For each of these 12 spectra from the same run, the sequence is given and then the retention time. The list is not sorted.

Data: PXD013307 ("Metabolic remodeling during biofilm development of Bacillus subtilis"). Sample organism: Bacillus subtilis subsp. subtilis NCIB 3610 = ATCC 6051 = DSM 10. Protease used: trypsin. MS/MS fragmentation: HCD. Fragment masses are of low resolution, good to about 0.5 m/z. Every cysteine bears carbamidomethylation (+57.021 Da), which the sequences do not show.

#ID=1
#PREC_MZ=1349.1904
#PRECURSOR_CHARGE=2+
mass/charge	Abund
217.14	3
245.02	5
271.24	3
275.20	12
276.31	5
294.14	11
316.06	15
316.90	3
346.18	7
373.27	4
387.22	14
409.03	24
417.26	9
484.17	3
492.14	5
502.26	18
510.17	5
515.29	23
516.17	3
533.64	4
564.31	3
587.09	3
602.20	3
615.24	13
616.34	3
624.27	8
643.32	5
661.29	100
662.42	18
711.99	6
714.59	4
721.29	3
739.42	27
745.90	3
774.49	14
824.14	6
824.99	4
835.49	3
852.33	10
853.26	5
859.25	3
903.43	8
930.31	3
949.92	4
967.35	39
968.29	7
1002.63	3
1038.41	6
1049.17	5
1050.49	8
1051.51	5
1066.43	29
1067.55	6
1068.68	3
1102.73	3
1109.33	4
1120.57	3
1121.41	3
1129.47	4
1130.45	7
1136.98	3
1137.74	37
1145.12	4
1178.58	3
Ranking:
  HGVDTNDIDVAWVPGAFEIPFAAKK - probable
What each peak is: y2 (275.20); y3 (346.18); y4 (417.26); y5 (564.31); y6 (661.29); y7 (774.49); y8 (903.43); y9 (1050.49); y11 (1178.58); y21^2 (1145.12); b3 (294.14); b4 (409.03); b5 (510.17); b6 (624.27); b7 (739.42); b8 (852.33); b9 (967.35); b10 (1066.43); y6-H2O (643.32); b5-H2O (492.14); b7-H2O (721.29); b11-NH3 (1120.57); a10 (1038.41); y6 M+1 (662.42); b8 M+1 (853.26); b9 M+1 (968.29); y9 M+1 (1051.51); b10 M+1 (1067.55); b11-NH3 M+1 (1121.41)
Elution time: 57.4 minutes

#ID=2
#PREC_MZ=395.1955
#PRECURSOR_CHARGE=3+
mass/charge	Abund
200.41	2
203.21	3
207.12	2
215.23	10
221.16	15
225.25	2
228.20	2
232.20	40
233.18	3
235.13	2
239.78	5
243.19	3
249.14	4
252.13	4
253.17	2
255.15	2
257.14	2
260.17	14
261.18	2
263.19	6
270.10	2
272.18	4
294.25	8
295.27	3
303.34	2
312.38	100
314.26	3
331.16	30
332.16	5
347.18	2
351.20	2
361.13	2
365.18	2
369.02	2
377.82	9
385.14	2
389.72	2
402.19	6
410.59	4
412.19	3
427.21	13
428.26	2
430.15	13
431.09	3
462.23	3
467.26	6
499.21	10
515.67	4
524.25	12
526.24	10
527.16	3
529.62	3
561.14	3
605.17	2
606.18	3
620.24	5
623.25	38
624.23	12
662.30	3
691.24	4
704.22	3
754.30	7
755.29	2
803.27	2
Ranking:
  CVAVMPVDHR - secure
What each peak is: y3 (427.21); y4 (526.24); y5 (623.25); y6 (754.30); y6^2 (377.82); b2 (260.17); b3 (331.16); b4 (430.15); b5 (561.14); y2-H2O (294.25); b4-H2O (412.19); a2 (232.20); y5^2 or y2 (312.38); y3 M+1 (428.26); b4 M+1 (431.09); y4 M+1 (527.16); y5 M+1 (624.23); y6 M+1 (755.29)
Elution time: 25.7 minutes

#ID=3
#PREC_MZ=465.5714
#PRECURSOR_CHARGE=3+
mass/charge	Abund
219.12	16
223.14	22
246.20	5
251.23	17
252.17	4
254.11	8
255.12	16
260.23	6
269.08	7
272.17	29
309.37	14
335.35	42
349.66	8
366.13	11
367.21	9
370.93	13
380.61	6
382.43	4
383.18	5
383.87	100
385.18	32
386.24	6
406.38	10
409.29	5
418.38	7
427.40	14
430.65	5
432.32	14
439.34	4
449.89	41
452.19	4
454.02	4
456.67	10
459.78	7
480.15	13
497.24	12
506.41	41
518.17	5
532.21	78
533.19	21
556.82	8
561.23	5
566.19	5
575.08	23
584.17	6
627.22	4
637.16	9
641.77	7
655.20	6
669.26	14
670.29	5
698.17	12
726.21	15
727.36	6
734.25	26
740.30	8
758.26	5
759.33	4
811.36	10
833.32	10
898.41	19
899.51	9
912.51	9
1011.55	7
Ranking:
  DMHISAAHFIPR - secure
What each peak is: y2 (272.17); y3 (385.18); y4 (532.21); y5 (669.26); y5^2 (335.35); y6 (740.30); y6^2 (370.93); y7 (811.36); y7^2 (406.38); y8 (898.41); y8^2 (449.89); y9 (1011.55); y9^2 (506.41); y10^2 (575.08); y11^3 (427.40); b5 (584.17); b6 (655.20); b7 (726.21); b8^2 (432.32); y2-H2O (254.11); y2-NH3 (255.12); b3-H2O (366.13); b6-H2O (637.16); y10^3 or b3 (383.87); y3 M+1 (386.24); y4 M+1 (533.19); y5 M+1 (670.29); b7 M+1 (727.36); y8 M+1 (899.51)
Elution time: 35.3 minutes

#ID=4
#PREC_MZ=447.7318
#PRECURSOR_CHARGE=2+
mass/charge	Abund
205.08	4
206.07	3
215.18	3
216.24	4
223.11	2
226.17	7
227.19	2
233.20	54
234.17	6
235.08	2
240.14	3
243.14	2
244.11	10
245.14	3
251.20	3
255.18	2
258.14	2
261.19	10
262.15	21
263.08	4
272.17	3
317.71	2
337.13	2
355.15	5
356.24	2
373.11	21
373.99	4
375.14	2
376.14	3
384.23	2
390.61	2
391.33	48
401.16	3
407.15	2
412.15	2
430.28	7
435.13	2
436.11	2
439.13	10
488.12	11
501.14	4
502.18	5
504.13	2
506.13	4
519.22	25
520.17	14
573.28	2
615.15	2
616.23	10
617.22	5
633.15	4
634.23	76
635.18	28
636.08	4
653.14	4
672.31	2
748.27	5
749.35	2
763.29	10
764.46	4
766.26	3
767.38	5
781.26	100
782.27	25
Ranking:
  IFDKEDK - secure
What each peak is: y2 (262.15); y4 (519.22); y5 (634.23); y6 (781.26); b2 (261.19); b3 (376.14); b5 (633.15); b6 (748.27); y3-H2O (373.11); y4-H2O (501.14); y4-NH3 (502.18); y6-H2O (763.29); a2 (233.20); y2-H2O or b2-NH3 (244.11); y6^2 or y3 (391.33); b5-NH3 or y5-H2O (616.23); y3-H2O M+1 (373.99); y5 M+1 (635.18); b6 M+1 (749.35); y6-H2O M+1 (764.46); y6 M+1 (782.27)
Elution time: 17.8 minutes

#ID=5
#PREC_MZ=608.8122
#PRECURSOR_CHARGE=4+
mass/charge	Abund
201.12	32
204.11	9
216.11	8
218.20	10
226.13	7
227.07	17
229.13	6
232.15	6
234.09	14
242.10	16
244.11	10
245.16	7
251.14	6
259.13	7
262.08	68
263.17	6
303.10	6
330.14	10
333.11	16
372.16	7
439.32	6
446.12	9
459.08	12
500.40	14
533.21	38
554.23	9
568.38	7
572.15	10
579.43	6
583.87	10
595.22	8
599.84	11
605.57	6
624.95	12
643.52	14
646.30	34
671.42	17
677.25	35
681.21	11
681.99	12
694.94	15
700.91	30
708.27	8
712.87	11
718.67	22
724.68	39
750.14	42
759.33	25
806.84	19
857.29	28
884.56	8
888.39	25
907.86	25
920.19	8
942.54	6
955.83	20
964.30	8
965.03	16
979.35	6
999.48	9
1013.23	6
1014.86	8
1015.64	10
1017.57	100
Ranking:
  TCAATNTTLHLIRPLGFSTDDK - secure
What each peak is: y9 (979.35); y11^2 (624.95); y12^2 (681.21); y13^2 (750.14); y13^3 (500.40); y14^2 (806.84); y15^2 (857.29); y16^2 (907.86); y16^3 (605.57); y17^3 (643.52); y18^3 (677.25); y19^3 (700.91); b3 (333.11); b11-H2O^2 (583.87); a2 (234.09); b2-H2O or y2-H2O (244.11); y2 or b2 (262.08); y20^3 or b20^3 (724.68)
Elution time: 42.5 minutes

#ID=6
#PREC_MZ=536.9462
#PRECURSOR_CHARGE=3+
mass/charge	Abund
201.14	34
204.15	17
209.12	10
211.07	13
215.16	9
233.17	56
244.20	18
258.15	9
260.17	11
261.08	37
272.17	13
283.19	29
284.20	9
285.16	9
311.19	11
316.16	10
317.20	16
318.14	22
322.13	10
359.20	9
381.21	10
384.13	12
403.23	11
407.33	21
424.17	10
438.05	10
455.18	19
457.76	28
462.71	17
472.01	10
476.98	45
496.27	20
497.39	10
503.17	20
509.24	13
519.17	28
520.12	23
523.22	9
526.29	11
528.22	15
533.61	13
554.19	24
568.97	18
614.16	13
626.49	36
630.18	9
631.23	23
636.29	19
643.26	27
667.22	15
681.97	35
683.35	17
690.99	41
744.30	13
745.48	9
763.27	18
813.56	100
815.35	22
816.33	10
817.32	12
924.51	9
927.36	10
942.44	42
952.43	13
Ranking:
  EVEDAIHAIQGELGK - secure
What each peak is: y2 (204.15); y3 (317.20); y5 (503.17); y6 (631.23); y7 (744.30); y8 (815.35); y9 (952.43); y9^2 (476.98); y11^2 (568.97); y12^2 (626.49); y13^2 (690.99); y13-H2O^2 (681.97); b2-H2O (211.07); a2 (201.14); y8 M+1 (816.33)
Elution time: 42.6 minutes

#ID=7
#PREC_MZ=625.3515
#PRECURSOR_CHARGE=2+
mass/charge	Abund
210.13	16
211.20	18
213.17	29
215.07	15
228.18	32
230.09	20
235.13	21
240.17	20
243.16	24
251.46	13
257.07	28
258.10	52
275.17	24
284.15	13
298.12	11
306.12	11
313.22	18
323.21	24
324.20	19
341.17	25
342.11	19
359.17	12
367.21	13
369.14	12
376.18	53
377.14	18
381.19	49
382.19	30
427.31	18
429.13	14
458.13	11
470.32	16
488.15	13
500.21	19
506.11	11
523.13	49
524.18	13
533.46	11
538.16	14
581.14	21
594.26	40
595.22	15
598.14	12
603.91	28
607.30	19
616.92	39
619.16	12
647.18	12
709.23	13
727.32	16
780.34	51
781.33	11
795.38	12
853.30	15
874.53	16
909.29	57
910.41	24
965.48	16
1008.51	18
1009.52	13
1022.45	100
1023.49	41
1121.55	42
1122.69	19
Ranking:
  KVLEWAFTQK - secure
What each peak is: y2 (275.17); y3 (376.18); y4 (523.13); y5 (594.26); y6 (780.34); y7 (909.29); y8 (1022.45); y9 (1121.55); b2 (228.18); b3 (341.17); b4 (470.32); b6 (727.32); b7 (874.53); y2-H2O (257.07); y2-NH3 (258.10); y3-NH3 (359.17); b2-H2O (210.13); b3-H2O (323.21); a3 (313.22); y3 M+1 (377.14); y4 M+1 (524.18); y5 M+1 (595.22); y6 M+1 (781.33); y7 M+1 (910.41); y8 M+1 (1023.49); y9 M+1 (1122.69)
Elution time: 37.0 minutes

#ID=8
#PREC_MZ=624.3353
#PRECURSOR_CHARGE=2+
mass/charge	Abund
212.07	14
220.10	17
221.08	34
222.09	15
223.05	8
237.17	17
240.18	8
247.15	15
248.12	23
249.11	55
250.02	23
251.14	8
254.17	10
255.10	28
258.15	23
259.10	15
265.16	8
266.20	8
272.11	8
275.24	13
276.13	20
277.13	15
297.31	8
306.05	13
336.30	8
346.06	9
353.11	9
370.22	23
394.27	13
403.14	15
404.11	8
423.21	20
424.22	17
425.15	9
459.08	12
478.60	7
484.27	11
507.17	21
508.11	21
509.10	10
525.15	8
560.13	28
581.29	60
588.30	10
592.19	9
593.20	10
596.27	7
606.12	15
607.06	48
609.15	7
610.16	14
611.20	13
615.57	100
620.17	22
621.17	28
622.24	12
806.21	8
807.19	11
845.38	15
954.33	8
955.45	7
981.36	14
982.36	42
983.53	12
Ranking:
  (-17.03)-QYQSGIELAKK - secure
What each peak is: y3 (346.06); y5 (588.30); y8 (845.38); b3 (403.14); a2 (247.15); b2-NH3 or y2-NH3 (258.15); y2 or b2 (275.24); precursor-H2O^2 (615.57)
Elution time: 30.5 minutes

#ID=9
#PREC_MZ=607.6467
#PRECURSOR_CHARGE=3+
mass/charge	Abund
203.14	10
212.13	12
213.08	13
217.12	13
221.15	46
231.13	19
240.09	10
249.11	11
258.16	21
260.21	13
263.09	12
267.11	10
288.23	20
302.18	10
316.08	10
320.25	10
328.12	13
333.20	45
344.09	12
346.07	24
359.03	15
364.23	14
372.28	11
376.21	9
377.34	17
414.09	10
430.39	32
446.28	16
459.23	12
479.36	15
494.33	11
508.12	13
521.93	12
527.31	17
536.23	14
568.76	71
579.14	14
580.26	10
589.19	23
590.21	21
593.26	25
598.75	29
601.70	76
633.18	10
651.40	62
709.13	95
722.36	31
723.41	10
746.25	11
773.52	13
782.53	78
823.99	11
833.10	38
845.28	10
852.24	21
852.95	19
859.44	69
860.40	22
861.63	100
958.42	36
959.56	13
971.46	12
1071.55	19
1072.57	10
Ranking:
  VGTFDTELVHEFLWK - secure
What each peak is: y2 (333.20); y3 (446.28); y5 (722.36); y6 (859.44); y6^2 (430.39); y7 (958.42); y8 (1071.55); y8^2 (536.23); y10^2 (651.40); y11^2 (709.13); y12^2 (782.53); y13^2 (833.10); y14^2 (861.63); b3 (258.16); b3-H2O (240.09); y4 or a6 (593.26); precursor-H2O^3 (601.70); y5 M+1 (723.41); y6 M+1 (860.40); y7 M+1 (959.56); y8 M+1 (1072.57)
Elution time: 56.3 minutes

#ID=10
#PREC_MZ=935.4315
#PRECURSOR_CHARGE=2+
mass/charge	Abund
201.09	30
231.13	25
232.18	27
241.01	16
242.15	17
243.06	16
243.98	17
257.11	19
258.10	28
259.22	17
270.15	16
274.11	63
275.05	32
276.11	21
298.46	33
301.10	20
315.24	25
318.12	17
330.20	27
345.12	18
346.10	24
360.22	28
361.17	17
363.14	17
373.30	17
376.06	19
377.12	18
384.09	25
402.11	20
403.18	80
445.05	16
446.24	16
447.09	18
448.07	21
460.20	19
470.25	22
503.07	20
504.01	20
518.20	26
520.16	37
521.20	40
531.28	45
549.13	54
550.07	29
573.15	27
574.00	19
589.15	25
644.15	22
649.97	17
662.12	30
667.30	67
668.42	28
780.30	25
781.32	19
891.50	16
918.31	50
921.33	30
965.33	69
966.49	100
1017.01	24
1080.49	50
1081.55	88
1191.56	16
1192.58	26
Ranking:
  TGDAGFIQDGQIFCQGR - secure
What each peak is: y2 (232.18); y3 (360.22); y4 (520.16); y5 (667.30); y6 (780.30); y8 (965.33); y9 (1080.49); b3 (274.11); b4 (345.12); b5 (402.11); b6 (549.13); y10-NH3 (1191.56); b5-H2O (384.09); b6-H2O (531.28); a6 (521.20); y5 M+1 (668.42)
Elution time: 42.9 minutes

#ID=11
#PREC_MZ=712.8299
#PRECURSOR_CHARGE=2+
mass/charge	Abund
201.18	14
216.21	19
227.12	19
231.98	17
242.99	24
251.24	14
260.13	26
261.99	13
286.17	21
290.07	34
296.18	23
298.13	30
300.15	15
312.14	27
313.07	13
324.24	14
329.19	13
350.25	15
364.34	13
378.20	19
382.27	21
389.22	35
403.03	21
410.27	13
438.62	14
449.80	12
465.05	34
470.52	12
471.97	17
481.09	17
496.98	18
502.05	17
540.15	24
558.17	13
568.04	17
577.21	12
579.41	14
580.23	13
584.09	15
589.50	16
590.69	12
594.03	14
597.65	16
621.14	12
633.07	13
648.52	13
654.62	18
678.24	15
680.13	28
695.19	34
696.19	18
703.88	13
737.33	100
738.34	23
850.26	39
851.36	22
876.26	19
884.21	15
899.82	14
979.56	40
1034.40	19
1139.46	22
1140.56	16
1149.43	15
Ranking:
  SVVCEIGTNSCAK - secure
What each peak is: y3 (378.20); y4 (465.05); y5 (579.41); y6 (680.13); y7 (737.33); y8 (850.26); y9 (979.56); y10 (1139.46); b3 (286.17); y2-NH3 (201.18); precursor-H2O^2 (703.88); y7 M+1 (738.34); y8 M+1 (851.36); y10 M+1 (1140.56)
Elution time: 25.7 minutes

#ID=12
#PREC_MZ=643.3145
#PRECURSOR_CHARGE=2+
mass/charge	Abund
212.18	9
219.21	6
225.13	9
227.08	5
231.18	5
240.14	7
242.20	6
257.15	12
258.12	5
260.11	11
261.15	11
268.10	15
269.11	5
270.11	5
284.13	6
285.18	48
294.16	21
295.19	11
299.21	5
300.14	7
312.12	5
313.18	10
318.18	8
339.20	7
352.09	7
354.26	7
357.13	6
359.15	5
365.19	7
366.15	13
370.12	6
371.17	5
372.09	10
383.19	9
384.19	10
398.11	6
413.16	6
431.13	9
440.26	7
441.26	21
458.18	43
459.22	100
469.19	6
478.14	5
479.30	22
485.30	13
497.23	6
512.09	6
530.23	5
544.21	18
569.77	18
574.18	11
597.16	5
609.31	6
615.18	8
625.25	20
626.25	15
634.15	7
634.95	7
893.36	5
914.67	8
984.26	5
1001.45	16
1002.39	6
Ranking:
  FHSYTEQVFK - secure
What each peak is: y2 (294.16); y7 (914.67); y7^2 (458.18); y8 (1001.45); y9^2 (569.77); b2 (285.18); b3 (372.09); b6^2 (383.19); b7 (893.36); b3-H2O (354.26); a2 (257.15); y8 M+1 (1002.39)
Elution time: 29.3 minutes